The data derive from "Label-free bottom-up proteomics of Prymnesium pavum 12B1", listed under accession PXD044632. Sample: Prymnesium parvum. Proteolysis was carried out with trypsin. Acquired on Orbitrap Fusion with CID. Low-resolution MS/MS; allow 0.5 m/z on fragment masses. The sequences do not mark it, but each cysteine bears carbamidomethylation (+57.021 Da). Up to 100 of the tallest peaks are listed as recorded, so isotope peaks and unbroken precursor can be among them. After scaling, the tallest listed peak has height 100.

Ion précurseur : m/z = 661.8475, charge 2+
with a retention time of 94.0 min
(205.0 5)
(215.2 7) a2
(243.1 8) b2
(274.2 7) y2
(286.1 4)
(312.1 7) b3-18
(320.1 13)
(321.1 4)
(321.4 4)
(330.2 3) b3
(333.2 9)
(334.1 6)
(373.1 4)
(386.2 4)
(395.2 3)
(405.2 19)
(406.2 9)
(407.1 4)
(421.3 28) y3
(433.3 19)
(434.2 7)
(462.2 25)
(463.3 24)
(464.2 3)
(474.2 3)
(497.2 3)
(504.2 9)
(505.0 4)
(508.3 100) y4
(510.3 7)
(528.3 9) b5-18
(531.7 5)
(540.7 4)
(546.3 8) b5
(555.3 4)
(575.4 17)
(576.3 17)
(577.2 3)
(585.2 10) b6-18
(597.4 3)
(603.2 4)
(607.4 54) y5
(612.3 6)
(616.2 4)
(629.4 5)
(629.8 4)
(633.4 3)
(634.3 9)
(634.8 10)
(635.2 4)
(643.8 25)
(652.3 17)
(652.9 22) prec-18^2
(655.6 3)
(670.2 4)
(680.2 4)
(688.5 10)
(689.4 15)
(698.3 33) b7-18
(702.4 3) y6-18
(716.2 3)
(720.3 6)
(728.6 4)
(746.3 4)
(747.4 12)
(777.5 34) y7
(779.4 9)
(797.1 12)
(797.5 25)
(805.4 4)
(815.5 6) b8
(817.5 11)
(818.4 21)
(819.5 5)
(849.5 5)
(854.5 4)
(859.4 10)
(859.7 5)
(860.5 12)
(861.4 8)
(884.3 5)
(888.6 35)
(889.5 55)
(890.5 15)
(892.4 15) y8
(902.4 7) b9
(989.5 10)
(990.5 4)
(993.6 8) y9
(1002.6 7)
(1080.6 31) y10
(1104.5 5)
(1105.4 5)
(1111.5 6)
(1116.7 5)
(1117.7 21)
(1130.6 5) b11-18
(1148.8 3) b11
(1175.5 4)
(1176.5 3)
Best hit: ELSTDGLVSFVR
Conf.: confident
Also possible: none
PTMs: none
Calculated monoisotopic mass: 1321.6878 Da
Matched intensity: 36%
Backbone bonds with an ion: 9 of 11
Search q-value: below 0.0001
Protein's organism: Prymnesium parvum
Neutral mass: 1321.680 Da